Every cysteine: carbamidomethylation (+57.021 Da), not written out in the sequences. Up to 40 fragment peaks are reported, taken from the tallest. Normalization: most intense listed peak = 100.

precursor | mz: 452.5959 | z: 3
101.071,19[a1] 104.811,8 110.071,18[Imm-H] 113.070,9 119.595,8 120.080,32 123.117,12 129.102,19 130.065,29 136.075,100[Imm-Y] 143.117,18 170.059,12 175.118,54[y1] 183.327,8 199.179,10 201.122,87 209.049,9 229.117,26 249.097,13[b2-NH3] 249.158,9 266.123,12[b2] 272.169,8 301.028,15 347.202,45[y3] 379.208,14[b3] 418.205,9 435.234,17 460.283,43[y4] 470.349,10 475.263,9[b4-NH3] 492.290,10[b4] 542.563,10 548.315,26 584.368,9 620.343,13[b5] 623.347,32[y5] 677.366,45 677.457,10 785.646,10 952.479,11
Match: QHLIQLYIATR (99%)
Theoretical neutral mass: 1354.7721 Da
Mass error: -4.6 ppm
Explained intensity: 45%
Cleavages seen: 8 of 10
Protein match: Uncharacterized protein (NITMOv2_3773, A0A0K2GH35)
Protein positions: 251-261
Taxon: Nitrospira moscoviensis
Precursor neutral mass: 1354.766 Da

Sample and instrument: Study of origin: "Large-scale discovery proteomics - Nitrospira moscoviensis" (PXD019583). The biological material was derived from Nitrospira moscoviensis. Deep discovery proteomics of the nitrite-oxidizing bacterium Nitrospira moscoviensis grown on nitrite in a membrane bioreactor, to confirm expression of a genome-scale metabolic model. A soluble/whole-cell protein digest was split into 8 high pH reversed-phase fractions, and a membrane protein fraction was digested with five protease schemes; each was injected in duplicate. Experimental condition: run type: fraction series; strain: M-1; genome: NZ_CP011801.1; material: cells; medium: NOB mineral salts medium with nitrite; setting: membrane bioreactor, steady state; extract: soluble protein fraction, high pH reversed-phase fractionated; fraction: high pH fraction 8. The protease used was trypsin. Measurements were performed with Q Exactive as the instrument.